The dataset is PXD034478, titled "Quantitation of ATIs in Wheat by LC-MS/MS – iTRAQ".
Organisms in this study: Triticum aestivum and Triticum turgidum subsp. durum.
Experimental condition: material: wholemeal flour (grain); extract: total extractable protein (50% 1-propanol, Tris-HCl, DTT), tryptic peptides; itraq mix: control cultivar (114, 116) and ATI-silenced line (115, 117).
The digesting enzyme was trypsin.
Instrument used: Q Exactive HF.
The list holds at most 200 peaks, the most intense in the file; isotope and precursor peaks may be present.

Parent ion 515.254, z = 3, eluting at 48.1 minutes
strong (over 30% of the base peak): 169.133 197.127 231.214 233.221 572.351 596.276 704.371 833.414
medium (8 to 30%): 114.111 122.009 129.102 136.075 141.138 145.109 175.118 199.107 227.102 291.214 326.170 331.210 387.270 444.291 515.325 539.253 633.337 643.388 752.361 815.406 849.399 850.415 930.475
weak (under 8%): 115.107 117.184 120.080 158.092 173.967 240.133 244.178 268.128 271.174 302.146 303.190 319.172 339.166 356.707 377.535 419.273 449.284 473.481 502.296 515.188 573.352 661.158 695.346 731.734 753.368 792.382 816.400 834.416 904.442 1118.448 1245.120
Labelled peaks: 175.118 [y1 +R], 319.172 [y3 +GS], 539.253 [y5 +GY], 596.276 [y6 +G], 695.346 [y7 +V], 752.361 [y8 +G], 244.178 [b1 +(+144.10)-V], 331.210 [b2 +S], 444.291 [b3 +L], 572.351 [b5 +AG], 643.388 [b6 +A], 792.382 [b7 +C(+45.99)], 849.399 [b8 +G], 158.092 [y1-NH3], 302.146 [y3-NH3], 339.166 [y7-H2O(2+)], 930.475 [b9-H2O], 136.075 [Imm-Y], 145.109 [intact tag], 114.111 [reporter], 115.107 [reporter], 573.352 [b5 isotope], 753.368 [y8 isotope]
Peptide call: (+144.10)-VSLAGAC(+45.99)GVGGYGSR
Reliability: 99%
Modifications: an iTRAQ 4-plex tag on the N-terminus and methylthio (MMTS) blocking on C7
Monoisotopic mass: 1542.7405 Da
Intensity explained: 42%
Bonds covered: 11 of 14
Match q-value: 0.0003
Protein: Keratin, type II cytoskeletal 5 (KRT5, P13647)
Position in protein: 49-63
Species: Homo sapiens